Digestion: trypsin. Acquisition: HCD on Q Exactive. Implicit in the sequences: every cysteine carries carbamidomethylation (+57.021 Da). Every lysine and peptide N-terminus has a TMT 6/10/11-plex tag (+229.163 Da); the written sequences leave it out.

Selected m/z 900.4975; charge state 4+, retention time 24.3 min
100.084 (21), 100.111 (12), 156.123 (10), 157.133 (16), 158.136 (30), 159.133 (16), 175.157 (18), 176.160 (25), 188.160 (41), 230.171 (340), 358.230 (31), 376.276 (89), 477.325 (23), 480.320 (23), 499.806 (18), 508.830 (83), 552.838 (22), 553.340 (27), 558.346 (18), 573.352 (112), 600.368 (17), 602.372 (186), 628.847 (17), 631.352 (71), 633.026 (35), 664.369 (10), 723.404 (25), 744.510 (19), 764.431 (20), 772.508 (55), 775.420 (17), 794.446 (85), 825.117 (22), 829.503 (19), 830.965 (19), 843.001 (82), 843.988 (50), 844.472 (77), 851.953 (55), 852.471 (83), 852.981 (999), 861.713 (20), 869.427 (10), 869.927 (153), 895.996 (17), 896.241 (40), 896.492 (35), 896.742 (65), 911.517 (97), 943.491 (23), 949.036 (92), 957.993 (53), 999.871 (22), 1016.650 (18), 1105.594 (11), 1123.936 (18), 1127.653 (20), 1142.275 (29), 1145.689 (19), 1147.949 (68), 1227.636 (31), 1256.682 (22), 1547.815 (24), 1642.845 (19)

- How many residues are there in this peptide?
  22 residues in total.

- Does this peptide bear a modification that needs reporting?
  Negative.

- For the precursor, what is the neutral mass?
  Using (m/z − 1.00728) × 4, the mass is 3597.961 Da.

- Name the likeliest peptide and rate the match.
  1) QGKPEEEAKPDEQGQDEGKPEK (confidence 99%)

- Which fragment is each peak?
  230.17 intact tag | 602.37 y3 | 573.35 y6²⁺ | 949.04 b11²⁺ | 376.28 y1 | 508.83 y5²⁺ | 843.00 b9²⁺ | 896.74 p-NH3⁴⁺ M+2 | 851.95 y11²⁺ | 772.51 b3 | 957.99 y13²⁺ | 896.24 p-NH3⁴⁺ | 633.03 b11³⁺ | 896.49 p-NH3⁴⁺ M+1 | 358.23 b1 | 1227.64 b16²⁺ | 723.40 y9²⁺ | 1547.82 b20²⁺ | 480.32 y4²⁺ | 999.87 b19³⁺ | 1256.68 b7 | 1127.65 b6 | 1145.69 y6 | 744.51 a3 | 558.35 EAK internal | 1016.65 y5 | 499.81 b5²⁺ | 896.00 p-H2O⁴⁺ | 628.85 b7²⁺ | 664.37 b8²⁺

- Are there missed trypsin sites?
  None present.

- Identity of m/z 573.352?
  The peak at m/z 573.352 belongs to y6²⁺, i.e. the last 6 residues (EGKPEK), charge 2+.

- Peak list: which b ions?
  b1, b3, b5, b6, b7, b8, b9, b11, b16, b19 and b20.